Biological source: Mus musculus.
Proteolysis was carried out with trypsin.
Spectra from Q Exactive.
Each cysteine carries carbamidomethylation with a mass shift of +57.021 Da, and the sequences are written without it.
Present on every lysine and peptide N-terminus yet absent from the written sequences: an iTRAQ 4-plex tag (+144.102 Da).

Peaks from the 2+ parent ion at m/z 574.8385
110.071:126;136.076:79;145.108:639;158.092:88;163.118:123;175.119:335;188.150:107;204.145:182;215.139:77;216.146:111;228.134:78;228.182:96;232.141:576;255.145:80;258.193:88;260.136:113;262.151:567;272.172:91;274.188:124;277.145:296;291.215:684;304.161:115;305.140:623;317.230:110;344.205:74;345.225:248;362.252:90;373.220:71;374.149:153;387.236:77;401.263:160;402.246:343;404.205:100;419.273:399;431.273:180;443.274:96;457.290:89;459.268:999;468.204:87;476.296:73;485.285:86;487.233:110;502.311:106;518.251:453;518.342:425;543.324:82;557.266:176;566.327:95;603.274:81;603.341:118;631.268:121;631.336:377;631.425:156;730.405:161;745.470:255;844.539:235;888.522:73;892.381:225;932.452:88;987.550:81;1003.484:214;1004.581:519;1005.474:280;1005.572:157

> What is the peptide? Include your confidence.
CVNLVQK
P(correct): 99%

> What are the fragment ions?
mz,ion
291.22,y1
419.27,y2
518.34,y3
631.43,y4
745.47,y5
844.54,y6
305.14,b1
404.21,b2
518.25,b3
631.34,b4
730.41,b5
274.19,y1-NH3
401.26,y2-H2O
402.25,y2-NH3
277.15,a1
603.34,a4
566.33,precursor-NH3²⁺
145.11,whole tag

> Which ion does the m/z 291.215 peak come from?
The peak at m/z 291.215 is assigned to y1, which represents the last residue (K), charge 1+.